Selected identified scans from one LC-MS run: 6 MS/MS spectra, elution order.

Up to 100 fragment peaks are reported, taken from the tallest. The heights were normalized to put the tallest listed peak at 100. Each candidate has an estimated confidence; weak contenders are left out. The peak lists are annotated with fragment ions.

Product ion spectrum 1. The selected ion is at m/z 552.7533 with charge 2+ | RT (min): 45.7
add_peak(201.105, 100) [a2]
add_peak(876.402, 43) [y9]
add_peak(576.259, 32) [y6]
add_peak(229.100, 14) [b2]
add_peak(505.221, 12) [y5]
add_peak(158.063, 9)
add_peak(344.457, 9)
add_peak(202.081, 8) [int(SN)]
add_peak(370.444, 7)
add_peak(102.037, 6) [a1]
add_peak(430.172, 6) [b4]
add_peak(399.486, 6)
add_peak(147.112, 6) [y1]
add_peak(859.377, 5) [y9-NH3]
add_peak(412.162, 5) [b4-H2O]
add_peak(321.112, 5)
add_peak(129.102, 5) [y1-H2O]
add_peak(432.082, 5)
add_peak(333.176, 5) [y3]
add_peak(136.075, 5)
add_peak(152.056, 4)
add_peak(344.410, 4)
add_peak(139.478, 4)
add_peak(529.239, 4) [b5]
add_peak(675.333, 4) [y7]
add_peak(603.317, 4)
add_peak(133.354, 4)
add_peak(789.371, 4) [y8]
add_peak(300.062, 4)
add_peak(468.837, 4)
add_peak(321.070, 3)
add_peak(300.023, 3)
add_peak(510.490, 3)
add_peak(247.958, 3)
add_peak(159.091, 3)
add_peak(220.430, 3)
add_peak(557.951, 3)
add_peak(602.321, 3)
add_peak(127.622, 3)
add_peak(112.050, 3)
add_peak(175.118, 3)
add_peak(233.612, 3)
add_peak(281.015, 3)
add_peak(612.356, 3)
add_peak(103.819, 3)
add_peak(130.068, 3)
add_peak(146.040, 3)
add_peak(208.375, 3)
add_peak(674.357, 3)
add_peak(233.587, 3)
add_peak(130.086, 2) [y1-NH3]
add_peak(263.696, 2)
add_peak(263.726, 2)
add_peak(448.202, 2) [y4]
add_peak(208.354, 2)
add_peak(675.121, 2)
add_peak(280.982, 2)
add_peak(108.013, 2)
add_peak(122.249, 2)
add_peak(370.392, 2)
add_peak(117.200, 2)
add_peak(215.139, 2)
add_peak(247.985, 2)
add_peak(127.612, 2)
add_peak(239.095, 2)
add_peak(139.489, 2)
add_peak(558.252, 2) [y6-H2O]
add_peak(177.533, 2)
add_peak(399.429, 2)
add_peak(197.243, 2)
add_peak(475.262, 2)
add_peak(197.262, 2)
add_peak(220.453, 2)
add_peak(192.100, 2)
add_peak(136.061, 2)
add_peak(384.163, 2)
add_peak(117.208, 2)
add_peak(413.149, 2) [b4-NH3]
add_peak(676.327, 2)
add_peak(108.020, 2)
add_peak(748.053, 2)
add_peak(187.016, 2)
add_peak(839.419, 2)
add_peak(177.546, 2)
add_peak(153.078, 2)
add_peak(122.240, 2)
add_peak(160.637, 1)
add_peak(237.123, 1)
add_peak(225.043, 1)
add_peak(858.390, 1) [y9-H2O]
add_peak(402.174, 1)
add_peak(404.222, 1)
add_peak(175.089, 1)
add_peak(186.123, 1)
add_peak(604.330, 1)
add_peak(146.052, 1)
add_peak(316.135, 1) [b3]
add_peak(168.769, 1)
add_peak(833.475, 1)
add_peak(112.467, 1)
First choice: [Delta:H(2)C(2)]-CVSNVAGDGEK
Probability correct: 0.85
Precursor mass error: +0.3 ppm | Backbone bonds with an ion: 8 of 10 | Source protein: Isoleucine--tRNA ligase (ileS, Q8XA49) | Residues: 924-934 | Order not shown by the fragments: C1-V2, G9-E10

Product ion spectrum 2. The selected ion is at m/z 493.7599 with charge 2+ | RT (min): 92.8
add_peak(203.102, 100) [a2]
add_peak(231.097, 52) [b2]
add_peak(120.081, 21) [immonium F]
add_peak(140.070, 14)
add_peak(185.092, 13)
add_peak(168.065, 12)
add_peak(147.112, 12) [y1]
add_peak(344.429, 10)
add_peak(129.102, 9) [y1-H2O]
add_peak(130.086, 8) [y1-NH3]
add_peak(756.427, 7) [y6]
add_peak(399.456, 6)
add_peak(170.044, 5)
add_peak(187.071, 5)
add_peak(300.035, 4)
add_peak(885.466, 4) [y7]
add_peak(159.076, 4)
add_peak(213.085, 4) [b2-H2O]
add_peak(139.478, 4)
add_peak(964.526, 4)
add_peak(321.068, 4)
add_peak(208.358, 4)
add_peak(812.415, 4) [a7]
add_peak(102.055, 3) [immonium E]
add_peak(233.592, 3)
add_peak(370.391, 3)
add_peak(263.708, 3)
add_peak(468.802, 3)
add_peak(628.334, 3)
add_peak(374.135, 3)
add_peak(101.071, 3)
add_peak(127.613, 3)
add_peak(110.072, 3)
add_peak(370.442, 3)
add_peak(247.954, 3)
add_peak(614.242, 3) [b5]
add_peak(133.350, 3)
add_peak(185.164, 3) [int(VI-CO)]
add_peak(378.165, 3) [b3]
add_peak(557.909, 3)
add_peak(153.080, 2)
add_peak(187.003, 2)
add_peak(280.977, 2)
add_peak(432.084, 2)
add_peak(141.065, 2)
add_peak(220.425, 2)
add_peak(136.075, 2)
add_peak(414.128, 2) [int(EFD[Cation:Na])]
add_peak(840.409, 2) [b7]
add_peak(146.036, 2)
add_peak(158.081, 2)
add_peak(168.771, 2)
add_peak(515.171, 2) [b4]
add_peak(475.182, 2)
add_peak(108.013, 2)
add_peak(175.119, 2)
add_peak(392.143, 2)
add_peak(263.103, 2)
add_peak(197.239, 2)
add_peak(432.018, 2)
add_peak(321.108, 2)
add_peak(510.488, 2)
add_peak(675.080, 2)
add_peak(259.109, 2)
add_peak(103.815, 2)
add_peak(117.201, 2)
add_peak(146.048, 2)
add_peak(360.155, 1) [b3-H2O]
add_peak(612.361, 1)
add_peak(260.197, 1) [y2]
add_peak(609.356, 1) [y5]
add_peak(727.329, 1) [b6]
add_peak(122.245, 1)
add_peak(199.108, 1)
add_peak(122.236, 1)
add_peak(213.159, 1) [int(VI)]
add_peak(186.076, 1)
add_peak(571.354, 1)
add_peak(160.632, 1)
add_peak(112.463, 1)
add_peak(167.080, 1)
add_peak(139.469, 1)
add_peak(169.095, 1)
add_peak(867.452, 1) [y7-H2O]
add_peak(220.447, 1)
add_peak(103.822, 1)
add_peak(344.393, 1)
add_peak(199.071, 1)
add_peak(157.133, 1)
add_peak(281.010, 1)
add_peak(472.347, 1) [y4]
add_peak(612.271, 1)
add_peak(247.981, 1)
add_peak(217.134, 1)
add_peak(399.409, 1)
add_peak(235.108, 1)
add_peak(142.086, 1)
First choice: TEFDVILK with a sodium ion in place of a proton (+21.982 Da); the site is not settled
Probability correct: 0.90
Source protein: Large ribosomal subunit protein bL12 (rplL, P0A7K4) | Residues: 53-60

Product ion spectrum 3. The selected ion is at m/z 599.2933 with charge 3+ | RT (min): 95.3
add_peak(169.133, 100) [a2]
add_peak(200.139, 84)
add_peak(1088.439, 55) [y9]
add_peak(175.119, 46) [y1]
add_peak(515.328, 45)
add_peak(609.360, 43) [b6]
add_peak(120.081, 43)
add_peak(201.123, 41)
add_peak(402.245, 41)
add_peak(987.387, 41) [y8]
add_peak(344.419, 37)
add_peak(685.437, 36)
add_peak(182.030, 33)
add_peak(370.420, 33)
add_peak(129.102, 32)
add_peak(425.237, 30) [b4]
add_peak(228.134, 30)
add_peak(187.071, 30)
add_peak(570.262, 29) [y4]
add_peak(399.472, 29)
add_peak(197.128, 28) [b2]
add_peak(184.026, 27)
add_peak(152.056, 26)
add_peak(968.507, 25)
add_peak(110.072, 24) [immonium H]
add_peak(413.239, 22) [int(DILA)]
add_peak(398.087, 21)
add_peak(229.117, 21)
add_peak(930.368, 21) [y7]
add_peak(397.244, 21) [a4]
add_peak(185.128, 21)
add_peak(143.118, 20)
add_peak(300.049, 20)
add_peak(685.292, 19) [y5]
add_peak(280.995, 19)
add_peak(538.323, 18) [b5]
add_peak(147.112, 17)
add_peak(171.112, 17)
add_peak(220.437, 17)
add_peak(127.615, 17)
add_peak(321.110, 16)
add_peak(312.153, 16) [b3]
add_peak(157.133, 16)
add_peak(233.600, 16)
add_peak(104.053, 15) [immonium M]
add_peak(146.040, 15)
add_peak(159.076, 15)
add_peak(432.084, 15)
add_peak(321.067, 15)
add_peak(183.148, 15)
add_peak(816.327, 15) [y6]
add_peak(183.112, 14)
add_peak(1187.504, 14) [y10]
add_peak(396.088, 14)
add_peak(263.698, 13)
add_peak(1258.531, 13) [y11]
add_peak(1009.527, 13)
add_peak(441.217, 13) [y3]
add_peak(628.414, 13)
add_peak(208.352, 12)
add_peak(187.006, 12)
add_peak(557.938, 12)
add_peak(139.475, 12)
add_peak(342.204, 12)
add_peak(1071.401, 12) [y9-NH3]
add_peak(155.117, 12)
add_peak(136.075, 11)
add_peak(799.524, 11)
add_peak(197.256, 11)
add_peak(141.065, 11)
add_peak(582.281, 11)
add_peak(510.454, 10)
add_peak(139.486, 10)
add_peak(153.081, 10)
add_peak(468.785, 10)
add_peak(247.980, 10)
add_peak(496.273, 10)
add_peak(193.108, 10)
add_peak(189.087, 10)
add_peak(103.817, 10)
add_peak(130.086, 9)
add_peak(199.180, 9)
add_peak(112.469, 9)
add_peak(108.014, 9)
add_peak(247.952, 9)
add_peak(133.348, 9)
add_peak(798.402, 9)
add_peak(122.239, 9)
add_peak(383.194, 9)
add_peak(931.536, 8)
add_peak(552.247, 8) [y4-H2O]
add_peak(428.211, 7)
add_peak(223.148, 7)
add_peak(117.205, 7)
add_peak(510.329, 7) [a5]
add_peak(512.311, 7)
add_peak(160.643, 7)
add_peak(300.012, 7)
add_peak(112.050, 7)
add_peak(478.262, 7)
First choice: PVDILAVTGNMDEEHR
Probability correct: 0.99
Precursor mass error: +0.6 ppm | Backbone bonds with an ion: 13 of 15 | Source protein: Surface composition regulator (glgS, P64244) | Residues: 27-42 | Order not shown by the fragments: P1-V2, E14-H15

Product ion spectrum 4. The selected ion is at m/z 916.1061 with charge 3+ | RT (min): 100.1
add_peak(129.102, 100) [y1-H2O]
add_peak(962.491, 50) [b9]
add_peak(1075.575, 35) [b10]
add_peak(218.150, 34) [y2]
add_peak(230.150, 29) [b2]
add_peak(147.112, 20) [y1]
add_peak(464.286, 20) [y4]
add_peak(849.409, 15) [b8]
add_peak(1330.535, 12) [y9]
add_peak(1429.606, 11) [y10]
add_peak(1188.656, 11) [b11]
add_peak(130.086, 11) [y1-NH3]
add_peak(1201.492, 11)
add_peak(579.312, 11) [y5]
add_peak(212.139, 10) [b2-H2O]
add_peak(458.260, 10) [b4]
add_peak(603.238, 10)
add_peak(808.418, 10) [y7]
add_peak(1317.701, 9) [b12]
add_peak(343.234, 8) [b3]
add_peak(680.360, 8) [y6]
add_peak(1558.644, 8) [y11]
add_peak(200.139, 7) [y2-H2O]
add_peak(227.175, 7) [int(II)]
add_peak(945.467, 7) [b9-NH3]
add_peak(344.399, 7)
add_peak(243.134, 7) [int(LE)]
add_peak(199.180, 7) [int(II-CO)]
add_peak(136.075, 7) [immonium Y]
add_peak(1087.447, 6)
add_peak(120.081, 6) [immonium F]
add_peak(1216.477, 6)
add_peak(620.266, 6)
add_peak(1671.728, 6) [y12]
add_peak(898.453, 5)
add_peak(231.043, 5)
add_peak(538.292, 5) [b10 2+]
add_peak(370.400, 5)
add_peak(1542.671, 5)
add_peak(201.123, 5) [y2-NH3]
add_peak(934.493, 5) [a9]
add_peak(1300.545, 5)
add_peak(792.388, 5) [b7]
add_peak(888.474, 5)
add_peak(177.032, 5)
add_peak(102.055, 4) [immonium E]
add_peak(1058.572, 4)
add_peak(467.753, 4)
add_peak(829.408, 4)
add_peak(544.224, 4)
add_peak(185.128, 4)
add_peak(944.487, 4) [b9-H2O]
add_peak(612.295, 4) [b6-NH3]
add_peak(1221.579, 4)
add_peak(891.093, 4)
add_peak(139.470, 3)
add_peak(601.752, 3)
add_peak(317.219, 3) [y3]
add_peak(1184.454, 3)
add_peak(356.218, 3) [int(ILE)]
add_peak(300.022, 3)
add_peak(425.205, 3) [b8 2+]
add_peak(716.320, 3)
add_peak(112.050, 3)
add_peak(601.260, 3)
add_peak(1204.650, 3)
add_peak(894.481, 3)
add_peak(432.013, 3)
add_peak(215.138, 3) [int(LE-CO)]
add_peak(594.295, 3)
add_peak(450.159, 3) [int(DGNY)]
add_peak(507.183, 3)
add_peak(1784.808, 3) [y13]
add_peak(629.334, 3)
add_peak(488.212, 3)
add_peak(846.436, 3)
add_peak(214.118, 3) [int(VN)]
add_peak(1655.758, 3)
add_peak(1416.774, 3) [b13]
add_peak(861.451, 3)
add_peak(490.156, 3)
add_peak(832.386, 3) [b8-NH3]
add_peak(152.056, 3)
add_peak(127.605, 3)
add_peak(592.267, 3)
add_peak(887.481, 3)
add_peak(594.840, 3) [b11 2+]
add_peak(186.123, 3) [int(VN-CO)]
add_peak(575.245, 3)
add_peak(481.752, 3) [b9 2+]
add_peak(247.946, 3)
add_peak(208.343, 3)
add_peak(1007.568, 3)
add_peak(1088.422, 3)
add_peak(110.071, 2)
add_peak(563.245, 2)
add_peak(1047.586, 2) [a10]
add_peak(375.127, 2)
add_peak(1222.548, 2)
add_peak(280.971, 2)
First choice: TKIDGNYGIILEVNC[Glutathione]QTDFVAK
Probability correct: 0.90
Precursor mass error: -0.9 ppm | Backbone bonds with an ion: 17 of 21 | Source protein: Elongation factor Ts (tsf, P0A6P3) | Residues: 64-85 | Order not shown by the fragments: T1-K2, G5-Y7, N14-C15

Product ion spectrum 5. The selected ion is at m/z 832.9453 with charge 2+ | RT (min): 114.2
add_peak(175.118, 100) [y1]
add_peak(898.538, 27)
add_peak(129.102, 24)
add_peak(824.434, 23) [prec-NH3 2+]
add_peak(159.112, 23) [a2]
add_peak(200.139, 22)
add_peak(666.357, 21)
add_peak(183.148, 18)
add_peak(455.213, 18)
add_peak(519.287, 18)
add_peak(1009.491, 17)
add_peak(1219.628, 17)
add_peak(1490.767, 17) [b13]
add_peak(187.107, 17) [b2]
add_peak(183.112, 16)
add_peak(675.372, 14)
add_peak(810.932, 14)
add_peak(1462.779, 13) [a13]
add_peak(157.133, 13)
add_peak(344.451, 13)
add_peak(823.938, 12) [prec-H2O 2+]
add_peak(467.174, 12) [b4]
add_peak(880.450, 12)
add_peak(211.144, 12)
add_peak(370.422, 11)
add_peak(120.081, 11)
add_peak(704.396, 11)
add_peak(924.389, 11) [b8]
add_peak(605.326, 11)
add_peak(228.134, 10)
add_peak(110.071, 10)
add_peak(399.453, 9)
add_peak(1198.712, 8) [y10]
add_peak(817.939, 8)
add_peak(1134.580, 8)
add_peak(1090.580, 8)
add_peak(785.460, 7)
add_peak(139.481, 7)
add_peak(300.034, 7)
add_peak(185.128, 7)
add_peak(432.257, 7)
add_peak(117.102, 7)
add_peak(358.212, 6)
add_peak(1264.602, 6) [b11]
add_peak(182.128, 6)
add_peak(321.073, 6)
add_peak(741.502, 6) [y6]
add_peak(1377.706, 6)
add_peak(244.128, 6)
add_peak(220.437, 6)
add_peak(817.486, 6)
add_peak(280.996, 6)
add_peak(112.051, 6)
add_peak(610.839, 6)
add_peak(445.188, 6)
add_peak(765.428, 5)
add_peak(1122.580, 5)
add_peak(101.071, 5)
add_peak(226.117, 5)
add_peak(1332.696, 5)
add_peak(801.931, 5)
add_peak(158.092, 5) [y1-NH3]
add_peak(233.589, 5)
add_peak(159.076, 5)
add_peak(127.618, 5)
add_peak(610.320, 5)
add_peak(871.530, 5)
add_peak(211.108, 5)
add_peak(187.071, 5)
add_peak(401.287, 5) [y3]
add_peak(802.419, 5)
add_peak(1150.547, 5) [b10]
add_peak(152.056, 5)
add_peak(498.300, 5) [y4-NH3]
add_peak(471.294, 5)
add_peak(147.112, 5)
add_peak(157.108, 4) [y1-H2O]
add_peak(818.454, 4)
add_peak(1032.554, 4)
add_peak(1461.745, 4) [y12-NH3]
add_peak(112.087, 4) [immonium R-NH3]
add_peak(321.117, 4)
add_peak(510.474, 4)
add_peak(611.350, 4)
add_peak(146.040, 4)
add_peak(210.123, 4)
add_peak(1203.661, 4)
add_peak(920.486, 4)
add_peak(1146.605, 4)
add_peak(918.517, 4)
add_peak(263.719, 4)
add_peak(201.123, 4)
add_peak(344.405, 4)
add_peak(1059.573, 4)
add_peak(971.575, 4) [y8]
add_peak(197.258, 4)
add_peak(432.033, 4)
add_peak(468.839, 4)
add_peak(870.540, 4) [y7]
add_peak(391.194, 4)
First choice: SVEELNTELLNLLR, carrying a sodium ion in place of a proton (+21.982 Da) at an undetermined site
Probability correct: 0.90
Source protein: Large ribosomal subunit protein uL29 (rpmC, P0A7M8) | Residues: 10-23

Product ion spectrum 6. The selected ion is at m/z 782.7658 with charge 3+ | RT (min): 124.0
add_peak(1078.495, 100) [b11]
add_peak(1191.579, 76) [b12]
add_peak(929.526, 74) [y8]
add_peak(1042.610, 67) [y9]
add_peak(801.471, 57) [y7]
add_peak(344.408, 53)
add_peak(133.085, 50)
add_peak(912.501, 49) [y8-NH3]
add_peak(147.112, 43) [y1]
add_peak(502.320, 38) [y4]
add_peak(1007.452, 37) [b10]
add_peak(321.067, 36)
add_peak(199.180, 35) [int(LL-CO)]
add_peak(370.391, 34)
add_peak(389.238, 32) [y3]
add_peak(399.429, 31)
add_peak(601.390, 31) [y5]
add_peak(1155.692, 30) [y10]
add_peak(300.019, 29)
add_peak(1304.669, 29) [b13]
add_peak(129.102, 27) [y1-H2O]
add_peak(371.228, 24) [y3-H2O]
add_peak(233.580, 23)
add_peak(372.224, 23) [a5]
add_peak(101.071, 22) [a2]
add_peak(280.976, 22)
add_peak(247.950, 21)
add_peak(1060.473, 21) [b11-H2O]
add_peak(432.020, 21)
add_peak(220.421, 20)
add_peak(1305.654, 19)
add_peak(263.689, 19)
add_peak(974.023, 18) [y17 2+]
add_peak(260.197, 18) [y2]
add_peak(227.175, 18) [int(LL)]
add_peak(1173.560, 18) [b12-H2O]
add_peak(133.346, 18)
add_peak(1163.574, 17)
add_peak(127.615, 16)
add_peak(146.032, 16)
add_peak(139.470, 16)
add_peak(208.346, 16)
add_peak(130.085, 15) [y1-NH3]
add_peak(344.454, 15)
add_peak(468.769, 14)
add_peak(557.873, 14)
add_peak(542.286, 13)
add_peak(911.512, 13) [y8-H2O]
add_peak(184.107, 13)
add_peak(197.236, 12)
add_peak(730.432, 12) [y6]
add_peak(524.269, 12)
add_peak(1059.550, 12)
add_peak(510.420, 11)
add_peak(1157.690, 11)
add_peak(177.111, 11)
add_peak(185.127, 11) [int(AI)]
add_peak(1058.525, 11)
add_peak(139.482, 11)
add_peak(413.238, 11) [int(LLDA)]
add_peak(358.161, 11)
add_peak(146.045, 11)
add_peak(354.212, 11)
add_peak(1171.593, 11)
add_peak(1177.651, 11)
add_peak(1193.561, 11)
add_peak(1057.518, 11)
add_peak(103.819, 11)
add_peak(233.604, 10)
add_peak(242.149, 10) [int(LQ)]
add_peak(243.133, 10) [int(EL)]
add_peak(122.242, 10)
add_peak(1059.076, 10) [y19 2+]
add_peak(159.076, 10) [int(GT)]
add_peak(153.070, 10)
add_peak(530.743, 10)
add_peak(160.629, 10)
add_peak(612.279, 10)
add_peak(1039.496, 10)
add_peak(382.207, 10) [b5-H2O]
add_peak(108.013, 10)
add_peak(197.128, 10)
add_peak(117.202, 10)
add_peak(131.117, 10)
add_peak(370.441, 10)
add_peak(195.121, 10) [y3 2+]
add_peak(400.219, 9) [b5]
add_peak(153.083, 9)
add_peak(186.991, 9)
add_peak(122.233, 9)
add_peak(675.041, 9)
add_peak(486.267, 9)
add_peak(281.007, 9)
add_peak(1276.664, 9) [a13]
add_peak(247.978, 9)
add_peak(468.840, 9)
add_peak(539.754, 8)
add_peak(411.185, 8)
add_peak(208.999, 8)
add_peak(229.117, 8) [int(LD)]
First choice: AGTGIDELLDAILLQAEVLELK plus a sodium ion in place of a proton (+21.982 Da), site not determined
Probability correct: 0.90
Source protein: Translation initiation factor IF-2 (infB, P0A706) | Residues: 537-558

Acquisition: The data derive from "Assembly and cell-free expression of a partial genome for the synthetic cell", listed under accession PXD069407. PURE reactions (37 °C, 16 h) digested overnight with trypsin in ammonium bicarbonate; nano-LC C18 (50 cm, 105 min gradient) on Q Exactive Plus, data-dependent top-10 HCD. The sample: material: cell-free expression reaction (PURE system); time: 16 h at 37 °C; extract: tryptic digest. The digesting enzyme was trypsin.